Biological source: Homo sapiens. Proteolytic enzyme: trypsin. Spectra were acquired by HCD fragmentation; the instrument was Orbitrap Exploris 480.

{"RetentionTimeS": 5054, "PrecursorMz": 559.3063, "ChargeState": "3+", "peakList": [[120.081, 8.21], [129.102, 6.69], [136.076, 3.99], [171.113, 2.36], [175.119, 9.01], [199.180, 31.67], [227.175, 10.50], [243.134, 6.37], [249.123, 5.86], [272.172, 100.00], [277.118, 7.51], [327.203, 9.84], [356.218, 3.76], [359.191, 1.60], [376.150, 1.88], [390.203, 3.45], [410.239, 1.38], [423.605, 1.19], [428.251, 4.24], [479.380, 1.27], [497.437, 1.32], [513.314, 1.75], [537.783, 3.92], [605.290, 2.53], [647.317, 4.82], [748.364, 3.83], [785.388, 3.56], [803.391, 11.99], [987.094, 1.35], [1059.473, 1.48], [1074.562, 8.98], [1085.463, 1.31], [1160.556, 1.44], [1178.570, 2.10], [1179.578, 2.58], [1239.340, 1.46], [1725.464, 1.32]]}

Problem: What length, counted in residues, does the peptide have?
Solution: 14 residues in total.

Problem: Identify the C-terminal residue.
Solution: It is arginine (R).

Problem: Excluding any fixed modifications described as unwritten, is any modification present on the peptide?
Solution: Modifications to report: none.

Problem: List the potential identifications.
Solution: IIEFVPTKTPYDPR, probability 99%

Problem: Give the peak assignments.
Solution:
ion	m/z
y1	175.119
y2	272.172
y5	647.317
y6	748.364
y9	1074.562
y9++	537.783
b2	227.175
b3	356.218
a2	199.180
internal IE	243.134
internal EF-CO	249.123
internal EF	277.118
internal PTK	327.203
internal PYD	376.150
internal IEF	390.203
internal PTKT	428.251
immonium F	120.081
immonium Y	136.076

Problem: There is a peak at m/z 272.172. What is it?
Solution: m/z 272.172 represents y2, namely the last 2 residues (PR), charge 1+.

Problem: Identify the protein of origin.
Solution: Acetyl-CoA carboxylase 1 (ACACA, Q13085), residues 1922 to 1935.